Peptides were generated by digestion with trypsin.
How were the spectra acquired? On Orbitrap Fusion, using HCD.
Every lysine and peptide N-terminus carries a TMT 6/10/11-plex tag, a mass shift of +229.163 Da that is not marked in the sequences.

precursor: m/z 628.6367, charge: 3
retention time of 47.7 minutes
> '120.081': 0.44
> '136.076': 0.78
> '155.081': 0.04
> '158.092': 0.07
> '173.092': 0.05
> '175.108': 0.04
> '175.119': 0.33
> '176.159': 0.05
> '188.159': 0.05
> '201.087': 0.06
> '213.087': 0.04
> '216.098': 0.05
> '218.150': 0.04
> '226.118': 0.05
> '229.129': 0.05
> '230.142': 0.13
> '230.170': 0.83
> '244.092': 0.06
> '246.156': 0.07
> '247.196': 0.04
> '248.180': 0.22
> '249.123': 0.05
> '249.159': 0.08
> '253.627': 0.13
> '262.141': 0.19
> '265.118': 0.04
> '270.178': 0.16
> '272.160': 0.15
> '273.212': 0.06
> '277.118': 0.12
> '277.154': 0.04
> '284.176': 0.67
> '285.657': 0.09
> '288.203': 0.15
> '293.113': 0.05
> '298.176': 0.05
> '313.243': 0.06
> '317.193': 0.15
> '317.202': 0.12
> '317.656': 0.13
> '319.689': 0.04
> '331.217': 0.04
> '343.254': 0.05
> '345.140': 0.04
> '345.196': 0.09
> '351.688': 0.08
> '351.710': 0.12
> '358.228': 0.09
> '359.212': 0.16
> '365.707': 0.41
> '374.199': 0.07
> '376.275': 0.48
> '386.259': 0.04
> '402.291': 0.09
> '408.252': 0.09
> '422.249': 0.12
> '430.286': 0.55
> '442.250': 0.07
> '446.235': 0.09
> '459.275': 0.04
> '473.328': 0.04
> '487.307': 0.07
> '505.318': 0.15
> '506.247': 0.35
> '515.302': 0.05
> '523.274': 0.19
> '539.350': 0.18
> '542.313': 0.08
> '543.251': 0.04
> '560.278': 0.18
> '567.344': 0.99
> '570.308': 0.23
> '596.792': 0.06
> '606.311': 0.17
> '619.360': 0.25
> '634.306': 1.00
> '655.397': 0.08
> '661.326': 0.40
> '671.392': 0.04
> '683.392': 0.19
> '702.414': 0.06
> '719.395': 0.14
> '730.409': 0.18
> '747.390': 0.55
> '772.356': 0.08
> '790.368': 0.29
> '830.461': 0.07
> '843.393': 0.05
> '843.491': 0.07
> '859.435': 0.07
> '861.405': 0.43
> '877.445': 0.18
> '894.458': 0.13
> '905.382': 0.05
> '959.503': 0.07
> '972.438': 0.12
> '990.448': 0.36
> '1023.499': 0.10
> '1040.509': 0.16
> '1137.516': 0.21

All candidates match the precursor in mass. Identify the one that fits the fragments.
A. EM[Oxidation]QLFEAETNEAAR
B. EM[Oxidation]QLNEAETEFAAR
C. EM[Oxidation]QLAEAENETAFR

EM[Oxidation]QLFEAETNEAAR, choice A.

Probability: 0.99
Explained peaks:
120.081  imm(F)
158.092  y1-NH3
175.119  y1
229.129  y2-NH3
230.170  whole tag
246.156  y2
317.193  y3
331.217  a1
345.140  int. ETN
359.212  b1
442.250  b2-CH4SO
446.235  y4
506.247  b2
543.251  y5-NH3
560.278  y5
570.308  b3-CH4SO
606.311  a3
634.306  b3
661.326  y6
683.392  b4-CH4SO
719.395  a4
747.390  b4
772.356  y7-H2O
790.368  y7
830.461  b5-CH4SO
843.393  y8-H2O
861.405  y8
894.458  b5
959.503  b6-CH4SO
972.438  y9-H2O
990.448  y9
1023.499  b6
1137.516  y10
Looks chimeric with: SLHYLYEENEK [z=3] - y1 376.275, b2 430.286, y2 505.318, b3 567.344, y3 619.360, b4 730.409, b5 843.491, y5 877.445, y6 1040.509